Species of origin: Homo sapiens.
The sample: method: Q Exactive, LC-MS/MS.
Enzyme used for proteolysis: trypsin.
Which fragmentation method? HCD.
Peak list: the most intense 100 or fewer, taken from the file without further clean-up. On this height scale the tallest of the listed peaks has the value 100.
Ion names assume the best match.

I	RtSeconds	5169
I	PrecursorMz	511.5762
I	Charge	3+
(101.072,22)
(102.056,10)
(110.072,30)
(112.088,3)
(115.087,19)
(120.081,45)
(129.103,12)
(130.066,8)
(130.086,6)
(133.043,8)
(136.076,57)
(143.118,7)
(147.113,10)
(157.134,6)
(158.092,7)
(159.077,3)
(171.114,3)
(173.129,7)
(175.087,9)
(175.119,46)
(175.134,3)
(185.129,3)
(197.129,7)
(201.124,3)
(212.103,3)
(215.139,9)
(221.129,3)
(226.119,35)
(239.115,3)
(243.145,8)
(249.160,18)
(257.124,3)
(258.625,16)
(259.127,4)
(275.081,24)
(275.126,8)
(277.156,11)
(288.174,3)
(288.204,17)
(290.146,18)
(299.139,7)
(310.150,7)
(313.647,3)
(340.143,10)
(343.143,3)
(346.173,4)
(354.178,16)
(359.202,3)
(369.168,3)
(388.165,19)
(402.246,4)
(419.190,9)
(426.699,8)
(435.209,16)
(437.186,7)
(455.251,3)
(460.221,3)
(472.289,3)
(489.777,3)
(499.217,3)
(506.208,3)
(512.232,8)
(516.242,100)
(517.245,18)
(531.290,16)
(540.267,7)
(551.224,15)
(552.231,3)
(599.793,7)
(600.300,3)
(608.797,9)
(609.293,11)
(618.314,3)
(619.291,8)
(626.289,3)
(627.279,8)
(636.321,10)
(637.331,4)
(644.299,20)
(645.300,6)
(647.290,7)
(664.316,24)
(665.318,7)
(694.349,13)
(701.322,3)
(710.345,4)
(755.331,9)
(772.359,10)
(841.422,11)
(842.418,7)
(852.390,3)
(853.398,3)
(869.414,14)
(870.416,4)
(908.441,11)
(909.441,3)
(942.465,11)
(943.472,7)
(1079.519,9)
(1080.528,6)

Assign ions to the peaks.
101.072  imm Q
102.056  imm E
112.088  imm R-NH3
133.043  imm C(cam)
136.076  imm Y
158.092  y1-NH3
175.119  y1
226.119  int. PQ
249.160  a2
257.124  int. QQ
258.625  y4 2+
259.127  y4 2+ isotope
275.081  int. C(cam)N
277.156  b2
290.146  y2
313.647  y5-H2O 2+
354.178  int. PQQ
388.165  int. LC(cam)N
419.190  y3
426.699  y7-NH3 2+
435.209  y7 2+
437.186  b3
499.217  y4-NH3
516.242  y4
517.245  y4 isotope
540.267  y9-NH3 2+
551.224  b4
552.231  b4 isotope
626.289  y5-H2O
627.279  y5-NH3
636.321  a5
644.299  y5
645.300  y5 isotope
647.290  b5-NH3
664.316  b5
665.318  b5 isotope
755.331  y6-NH3
772.359  y6
852.390  y7-NH3
853.398  y7-NH3 isotope
869.414  y7
870.416  y7 isotope
1079.519  y9-NH3
1080.528  y9-NH3 isotope

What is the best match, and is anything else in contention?
YLC(cam)NIPQQPEDR [99%]

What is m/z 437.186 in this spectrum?
m/z 437.186 is due to b3, that is, the first 3 residues (YLC), charge 1+.